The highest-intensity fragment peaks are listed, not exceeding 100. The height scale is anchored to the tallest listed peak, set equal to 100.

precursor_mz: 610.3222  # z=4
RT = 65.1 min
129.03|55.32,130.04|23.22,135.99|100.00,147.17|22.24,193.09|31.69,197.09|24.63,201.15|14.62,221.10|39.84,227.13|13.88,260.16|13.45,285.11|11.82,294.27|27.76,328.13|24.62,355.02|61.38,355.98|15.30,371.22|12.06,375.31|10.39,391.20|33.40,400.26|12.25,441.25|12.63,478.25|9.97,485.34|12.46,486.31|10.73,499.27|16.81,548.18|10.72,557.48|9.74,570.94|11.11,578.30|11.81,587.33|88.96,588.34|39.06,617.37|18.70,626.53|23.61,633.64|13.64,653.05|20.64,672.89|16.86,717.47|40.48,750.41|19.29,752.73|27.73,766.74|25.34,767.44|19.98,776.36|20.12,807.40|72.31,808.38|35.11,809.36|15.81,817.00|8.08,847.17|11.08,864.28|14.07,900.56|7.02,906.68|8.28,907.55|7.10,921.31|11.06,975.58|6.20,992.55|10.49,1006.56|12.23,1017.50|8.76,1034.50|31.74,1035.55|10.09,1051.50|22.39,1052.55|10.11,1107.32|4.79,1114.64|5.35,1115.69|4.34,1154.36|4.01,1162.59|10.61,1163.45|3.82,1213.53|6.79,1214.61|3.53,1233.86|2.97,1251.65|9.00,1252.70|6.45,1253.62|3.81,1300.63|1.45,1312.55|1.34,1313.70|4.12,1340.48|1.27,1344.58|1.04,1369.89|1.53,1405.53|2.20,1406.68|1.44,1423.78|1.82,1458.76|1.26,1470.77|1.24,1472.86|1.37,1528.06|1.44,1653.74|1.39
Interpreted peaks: 129.03 [y1-H2O], 135.99 [imm Y], 147.17 [y1], 193.09 [a2], 221.10 [b2], 260.16 [y2], 294.27 [y5++], 375.31 [b7++], 391.20 [y3], 587.33 [y5], 588.34 [y5 isotope], 617.37 [b12++ or b6-NH3], 653.05 [b13++], 717.47 [b14++], 750.41 [y6], 766.74 [b15++], 807.40 [y7], 808.38 [y7 isotope], 864.28 [b8], 921.31 [b9], 1017.50 [b10-NH3], 1034.50 [b10], 1035.55 [b10 isotope], 1051.50 [y20-NH3++ or y20-H2O++], 1162.59 [b11], 1163.45 [b11 isotope]
Peptide matches:
- GYVKDADDGLKAAEVVGYPVMIK: near certain, 99%
Mods: none
Elemental formula: C110H176N26O34S
Calculated monoisotopic mass: 2437.2563 Da
Share of listed intensity explained: 57%
Protein: acetyl-CoA carboxylase (acaca.S, A0A1L8H7I7)
Species: Xenopus laevis
Residues the ladder does not order: G1-Y2, V3-D7, P19-V20

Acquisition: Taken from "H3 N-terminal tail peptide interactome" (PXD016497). The sample material stems from Xenopus laevis. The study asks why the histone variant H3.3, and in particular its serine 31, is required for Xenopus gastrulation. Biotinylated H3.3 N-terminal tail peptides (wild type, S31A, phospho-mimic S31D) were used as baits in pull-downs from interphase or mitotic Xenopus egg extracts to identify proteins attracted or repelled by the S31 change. Conditions of this sample: material: egg extract; extract: biotinylated H3.3 N-terminal tail peptide pull-down, streptavidin beads. Protease for the digest: trypsin. Run on Orbitrap Fusion, fragmented with HCD. Low-resolution MS/MS; allow 0.5 m/z on fragment masses.